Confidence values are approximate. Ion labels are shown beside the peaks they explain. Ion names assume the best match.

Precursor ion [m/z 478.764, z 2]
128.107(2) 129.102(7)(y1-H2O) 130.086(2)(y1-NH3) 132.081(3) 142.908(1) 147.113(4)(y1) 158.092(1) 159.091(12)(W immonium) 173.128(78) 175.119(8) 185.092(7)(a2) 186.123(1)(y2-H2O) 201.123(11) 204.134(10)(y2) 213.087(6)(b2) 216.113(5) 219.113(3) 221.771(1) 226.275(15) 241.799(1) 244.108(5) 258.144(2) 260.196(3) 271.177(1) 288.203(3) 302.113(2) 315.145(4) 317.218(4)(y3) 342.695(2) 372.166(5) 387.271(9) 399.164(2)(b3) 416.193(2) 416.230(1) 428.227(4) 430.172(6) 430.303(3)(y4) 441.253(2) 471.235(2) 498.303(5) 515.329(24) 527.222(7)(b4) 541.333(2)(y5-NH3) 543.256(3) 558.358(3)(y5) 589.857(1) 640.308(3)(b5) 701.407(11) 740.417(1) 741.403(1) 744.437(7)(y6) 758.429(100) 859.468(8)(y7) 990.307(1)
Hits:
1. PDWQILGK [confident, 99%]
Calculated monoisotopic mass: 955.5127 Da
Explained intensity: 21%
Bonds covered: 7 of 7
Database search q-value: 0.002
Protein match: isoleucine--tRNA ligase (CHLRE_16g651750v5, A8J9F3)
Location: 916-923
Precursor neutral mass: 955.513 Da
Order not shown by the fragments: none

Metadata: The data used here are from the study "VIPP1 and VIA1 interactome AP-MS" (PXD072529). The study's record names Synechocystis sp. PCC 6803 and Chlamydomonas reinhardtii. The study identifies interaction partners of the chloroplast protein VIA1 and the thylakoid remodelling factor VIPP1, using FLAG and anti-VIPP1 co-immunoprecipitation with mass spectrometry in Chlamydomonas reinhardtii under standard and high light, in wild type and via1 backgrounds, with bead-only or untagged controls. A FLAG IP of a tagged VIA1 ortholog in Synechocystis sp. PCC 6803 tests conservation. Conditions of this sample: extract: co-immunoprecipitation eluate, in-gel trypsin digest. Peptides were produced with trypsin as the protease. The peptide ions were fragmented by HCD.